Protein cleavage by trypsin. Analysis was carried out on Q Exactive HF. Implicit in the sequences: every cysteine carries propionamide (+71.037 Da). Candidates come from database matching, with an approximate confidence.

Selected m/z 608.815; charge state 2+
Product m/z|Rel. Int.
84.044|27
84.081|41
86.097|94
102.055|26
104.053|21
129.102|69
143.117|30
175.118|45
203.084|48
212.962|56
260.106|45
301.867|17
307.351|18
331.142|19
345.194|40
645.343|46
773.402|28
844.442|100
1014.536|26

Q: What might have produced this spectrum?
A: MAGIAQGIYHR (firm)

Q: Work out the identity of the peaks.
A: 175.118: y1+ | 645.343: y5+ | 773.402: y6+ | 844.442: y7+ | 1014.536: y9+ | 203.084: b2+ | 260.106: b3+ | 84.044: Q-NH3 immonium | 86.097: L/I immonium | 104.053: M immonium